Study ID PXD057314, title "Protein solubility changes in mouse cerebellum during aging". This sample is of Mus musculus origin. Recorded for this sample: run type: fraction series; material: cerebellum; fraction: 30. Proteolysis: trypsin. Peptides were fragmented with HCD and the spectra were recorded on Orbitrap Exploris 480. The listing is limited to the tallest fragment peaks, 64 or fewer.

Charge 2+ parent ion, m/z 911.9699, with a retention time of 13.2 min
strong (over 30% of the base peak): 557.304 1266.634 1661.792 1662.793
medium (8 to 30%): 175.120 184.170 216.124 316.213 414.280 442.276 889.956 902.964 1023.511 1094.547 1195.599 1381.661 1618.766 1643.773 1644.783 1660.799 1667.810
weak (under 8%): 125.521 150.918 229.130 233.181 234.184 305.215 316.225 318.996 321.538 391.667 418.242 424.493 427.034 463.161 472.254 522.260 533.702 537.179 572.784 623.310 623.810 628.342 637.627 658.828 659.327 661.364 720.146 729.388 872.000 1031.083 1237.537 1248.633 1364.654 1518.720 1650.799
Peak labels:
y1: 175.12
y4: 418.24
y7: 661.36
y11: 1023.51
y12: 1094.55
y13: 1195.60
y14: 1266.63
y15: 1381.66
b1: 442.28
b2: 557.30
b3: 628.34
b4: 729.39
y2-NH3: 229.13
y5-NH3: 472.25
y14-H2O: 1248.63
b8-H2O++: 522.26
b9-H2O++: 572.78
b10-H2O++: 623.31
b11-H2O++: 658.83
a1: 414.28
parent-H2O++: 902.96
whole tag: 305.22
b10-H2O++ isotope: 623.81
b11-H2O++ isotope: 659.33
Potential peptides: {"[+304.2071]-HDATASSSTTAAATAR": "99%"}
Modified residues: a TMTpro tag on the N-terminus; Precursor mass error: +6.1 ppm; Explained intensity: 44%; Source protein: Protein bassoon (Bsn, O88737); Location: 2653-2668; Measured neutral mass: 1821.925 Da; Order not shown by the fragments: S6-T9, T10-A12, A13-A15